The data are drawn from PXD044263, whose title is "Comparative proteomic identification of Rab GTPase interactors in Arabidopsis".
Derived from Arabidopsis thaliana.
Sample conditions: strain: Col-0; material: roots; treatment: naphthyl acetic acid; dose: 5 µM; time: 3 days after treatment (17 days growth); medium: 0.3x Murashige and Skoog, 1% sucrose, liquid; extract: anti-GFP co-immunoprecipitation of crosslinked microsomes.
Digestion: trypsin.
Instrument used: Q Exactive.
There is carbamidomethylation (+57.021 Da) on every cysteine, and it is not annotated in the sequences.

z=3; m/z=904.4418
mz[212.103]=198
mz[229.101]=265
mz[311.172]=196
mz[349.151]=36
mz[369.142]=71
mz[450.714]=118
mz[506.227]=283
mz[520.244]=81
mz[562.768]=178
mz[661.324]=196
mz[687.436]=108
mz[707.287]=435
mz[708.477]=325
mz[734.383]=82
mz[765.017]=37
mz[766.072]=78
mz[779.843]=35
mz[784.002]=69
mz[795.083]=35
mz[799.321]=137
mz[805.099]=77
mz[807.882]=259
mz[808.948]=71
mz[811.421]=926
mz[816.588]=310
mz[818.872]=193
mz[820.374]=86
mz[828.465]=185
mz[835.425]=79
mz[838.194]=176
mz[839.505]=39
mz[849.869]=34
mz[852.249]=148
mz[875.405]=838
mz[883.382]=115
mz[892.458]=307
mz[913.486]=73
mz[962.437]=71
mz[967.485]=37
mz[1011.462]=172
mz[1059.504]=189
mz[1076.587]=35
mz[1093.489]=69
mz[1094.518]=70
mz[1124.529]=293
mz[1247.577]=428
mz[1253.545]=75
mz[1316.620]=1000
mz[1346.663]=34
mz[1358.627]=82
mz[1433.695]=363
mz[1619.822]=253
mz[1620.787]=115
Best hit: KDHSDVSNQLYANYAIGKDVQAM(ox)K
Est. probability: 90%
Modifications: oxidation on M23; Monoisotopic mass: 2710.3021 Da; Precursor mass error: +0.5 ppm; Bonds covered: 7 of 23
Identified fragments:
b9^2: 506.227
b10^2: 562.768
y7: 835.425
b8: 883.382
y8: 892.458
b9: 1011.462
y10: 1076.587
b10: 1124.529
b12: 1358.627